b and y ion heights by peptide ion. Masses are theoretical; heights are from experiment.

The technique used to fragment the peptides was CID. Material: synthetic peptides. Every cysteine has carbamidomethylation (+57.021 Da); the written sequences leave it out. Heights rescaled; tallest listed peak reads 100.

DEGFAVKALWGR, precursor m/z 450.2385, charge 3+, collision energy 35
(232.14 2) "y2",
(245.08 15) "b2",
(302.10 4) "b3",
(365.72 7) "y6^2+",
(415.26 6) "y7^2+",
(418.22 11) "y3",
(466.25 2) "b9^2+",
(524.31 5) "y9^2+",
(531.30 3) "y4",
(552.82 100) "y10^2+",
(602.34 4) "y5",
(619.27 1) "b6",
(818.40 1) "b8"

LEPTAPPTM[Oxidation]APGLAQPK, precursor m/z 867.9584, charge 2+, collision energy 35
(340.19 1) "b3",
(443.26 1) "y4",
(512.27 14) "b5",
(609.32 1) "b6",
(612.33 61) "y12^2+",
(613.37 3) "y6",
(647.84 4) "y13^2+",
(710.42 4) "y7",
(746.90 100) "y15^2+",
(781.46 3) "y8",
(954.46 2) "b9",
(1025.50 2) "b10",
(1122.55 6) "b11",
(1126.59 4) "y11",
(1223.65 55) "y12",
(1294.68 3) "y13",
(1363.69 1) "b14",
(1491.75 3) "b15",
(1492.78 2) "y15"

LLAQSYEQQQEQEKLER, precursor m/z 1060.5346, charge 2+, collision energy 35
(304.16 6) "y2",
(417.25 36) "y3",
(426.27 5) "b4",
(513.30 5) "b5",
(530.28 6) "y8^2+",
(545.34 68) "y4",
(594.30 2) "y9^2+",
(658.33 8) "y10^2+",
(674.38 41) "y5",
(676.37 8) "b6",
(722.85 8) "y11^2+",
(802.44 71) "y6",
(804.39 32) "y12^2+",
(805.41 17) "b7",
(847.90 71) "y13^2+",
(852.42 2) "b14^2+",
(911.93 20) "y14^2+",
(931.48 79) "y7",
(933.47 18) "b8",
(947.45 80) "y15^2+",
(1003.99 29) "y16^2+",
(1061.53 3) "b9",
(1187.60 71) "y9",
(1189.58 24) "b10",
(1315.66 100) "y10",
(1318.63 15) "b11",
(1444.70 88) "y11",
(1446.69 27) "b12",
(1575.73 17) "b13",
(1607.77 48) "y12",
(1694.80 50) "y13",
(1703.82 9) "b14",
(1816.91 14) "b15",
(1822.86 3) "y14",
(1893.89 6) "y15",
(1945.95 24) "b16"

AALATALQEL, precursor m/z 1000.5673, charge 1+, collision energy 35
(327.20 1) "b4",
(428.25 2) "b5",
(499.29 15) "b6",
(502.29 3) "y4",
(573.32 4) "y5",
(612.37 29) "b7",
(674.37 7) "y6",
(740.43 34) "b8",
(745.41 5) "y7",
(858.49 7) "y8",
(869.47 100) "b9"

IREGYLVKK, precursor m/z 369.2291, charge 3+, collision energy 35
(135.60 15) "b2^2+",
(147.11 16) "y1",
(187.64 12) "y3^2+",
(228.63 34) "b4^2+",
(244.18 40) "y4^2+",
(270.19 9) "b2",
(275.21 24) "y2",
(310.16 10) "b5^2+",
(325.72 8) "y5^2+",
(354.23 25) "y6^2+",
(374.28 41) "y3",
(399.24 9) "b3",
(418.75 3) "y7^2+",
(456.26 20) "b4",
(480.29 2) "b8^2+",
(487.36 62) "y4",
(496.80 22) "y8^2+",
(619.32 100) "b5",
(650.42 1) "y5",
(732.40 17) "b6",
(831.47 9) "b7"

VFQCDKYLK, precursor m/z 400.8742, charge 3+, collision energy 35
(130.60 2) "y2^2+",
(147.11 3) "y1",
(247.14 15) "b2",
(260.20 2) "y2",
(276.18 2) "y4^2+",
(333.69 2) "y5^2+",
(375.20 3) "b3",
(389.68 3) "b6^2+",
(413.71 6) "y6^2+",
(423.26 2) "y3",
(471.21 2) "b7^2+",
(477.74 80) "y7^2+",
(527.75 2) "b8^2+",
(535.23 2) "b4",
(551.36 100) "y4",
(826.41 2) "y6"

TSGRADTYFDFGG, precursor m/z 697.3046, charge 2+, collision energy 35
(280.13 13) "y3",
(395.16 10) "y4",
(402.21 2) "b4",
(473.25 3) "b5",
(500.23 3) "b9^2+",
(542.22 19) "y5",
(557.74 35) "b10^2+",
(588.27 12) "b6",
(603.26 4) "y11^2+",
(631.28 100) "b11^2+",
(646.78 4) "y12^2+",
(659.79 57) "b12^2+",
(689.32 5) "b7",
(705.29 3) "y6",
(806.34 6) "y7",
(852.38 36) "b8",
(921.36 2) "y8",
(999.45 36) "b9",
(1114.48 45) "b10",
(1205.52 2) "y11",
(1261.55 2) "b11"

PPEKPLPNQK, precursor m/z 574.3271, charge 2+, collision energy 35
(195.11 3) "b2",
(275.17 3) "y2",
(324.16 7) "b3",
(389.21 3) "y3",
(412.75 3) "y7^2+",
(437.25 1) "b8^2+",
(452.25 35) "b4",
(477.27 4) "y8^2+",
(486.27 37) "y4",
(501.27 16) "b9^2+",
(525.80 100) "y9^2+",
(549.30 3) "b5",
(599.35 1) "y5",
(662.39 34) "b6",
(696.40 51) "y6",
(759.44 3) "b7",
(824.50 10) "y7",
(873.48 12) "b8",
(953.54 7) "y8",
(1001.54 9) "b9",
(1050.59 13) "y9"

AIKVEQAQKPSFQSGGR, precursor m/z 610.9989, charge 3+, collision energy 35
(185.13 1) "b2",
(313.22 3) "b3",
(369.68 3) "y7^2+",
(376.19 5) "y4",
(412.29 15) "b4",
(418.21 19) "y8^2+",
(482.25 12) "y9^2+",
(498.80 3) "b9^2+",
(504.25 5) "y5",
(541.33 8) "b5",
(546.28 4) "y10^2+",
(547.32 3) "b10^2+",
(581.80 15) "y11^2+",
(590.84 4) "b11^2+",
(645.83 20) "y12^2+",
(651.32 9) "y6",
(664.37 3) "b12^2+",
(669.39 9) "b6",
(710.35 71) "y13^2+",
(728.40 1) "b13^2+",
(738.35 9) "y7",
(740.43 7) "b7",
(759.89 76) "y14^2+",
(823.93 83) "y15^2+",
(835.41 100) "y8",
(868.49 20) "b8",
(963.50 7) "y9",
(996.58 11) "b9",
(1091.56 1) "y10"

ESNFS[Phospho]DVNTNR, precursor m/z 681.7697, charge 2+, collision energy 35
(217.08 3) "b2",
(289.16 19) "y2",
(302.16 4) "y5^2+",
(331.12 10) "b3",
(359.68 4) "y6^2+",
(390.21 41) "y3",
(443.18 4) "y7^2+",
(478.19 10) "b4",
(504.25 100) "y4",
(516.71 10) "y8^2+",
(573.73 18) "y9^2+",
(603.32 24) "y5",
(617.25 49) "y10^2+",
(645.19 18) "b5",
(718.35 19) "y6",
(760.22 5) "b6",
(859.29 6) "b7",
(885.35 42) "y7",
(973.33 4) "b8",
(1032.41 9) "y8",
(1074.38 1) "b9",
(1146.46 4) "y9",
(1188.42 6) "b10",
(1233.49 4) "y10"